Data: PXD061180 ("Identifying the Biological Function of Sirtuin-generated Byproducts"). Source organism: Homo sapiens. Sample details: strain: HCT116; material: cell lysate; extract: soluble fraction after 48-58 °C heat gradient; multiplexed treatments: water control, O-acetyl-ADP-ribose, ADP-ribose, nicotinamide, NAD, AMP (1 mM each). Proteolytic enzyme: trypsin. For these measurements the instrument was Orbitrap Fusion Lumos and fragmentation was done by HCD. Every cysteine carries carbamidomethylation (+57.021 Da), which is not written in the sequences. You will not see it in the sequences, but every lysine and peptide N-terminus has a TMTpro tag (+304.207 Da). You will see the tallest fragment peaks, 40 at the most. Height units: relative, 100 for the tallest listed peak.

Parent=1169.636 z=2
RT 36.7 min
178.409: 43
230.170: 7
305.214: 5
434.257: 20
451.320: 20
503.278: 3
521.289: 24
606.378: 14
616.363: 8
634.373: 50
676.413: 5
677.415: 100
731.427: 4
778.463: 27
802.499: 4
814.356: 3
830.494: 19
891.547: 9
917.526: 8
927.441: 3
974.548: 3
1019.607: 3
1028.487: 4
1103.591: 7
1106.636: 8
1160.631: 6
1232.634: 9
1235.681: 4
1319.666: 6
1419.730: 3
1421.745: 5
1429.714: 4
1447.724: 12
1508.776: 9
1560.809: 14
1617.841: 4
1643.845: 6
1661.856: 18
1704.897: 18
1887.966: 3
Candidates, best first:
* ESLPVSGEESQLTPEK: 0.99
Modified residues: only the fixed ones | Bond coverage: 14 of 15 | From protein: A-kinase anchor protein 11 (AKAP11, Q9UKA4) | Species: Homo sapiens | Precursor neutral mass: 2337.257 Da
Interpreted peaks: 451.320 = y1, 677.415 = y3, 778.463 = y4, 891.547 = y5, 1019.607 = y6, 1106.636 = y7, 1235.681 = y8, 1421.745 = y10, 1508.776 = y11, 1704.897 = y13, 434.257 = b1, 521.289 = b2, 634.373 = b3, 731.427 = b4, 830.494 = b5, 917.526 = b6, 974.548 = b7, 1103.591 = b8, 1232.634 = b9, 1319.666 = b10, 1447.724 = b11, 1560.809 = b12, 1661.856 = b13, 1887.966 = b15, 503.278 = b2-H2O, 616.363 = b3-H2O, 1429.714 = b11-H2O, 1643.845 = b13-H2O, 606.378 = a3, 802.499 = a5, 1419.730 = a11, 1160.631 = precursor-H2O^2, 305.214 = cleaved tag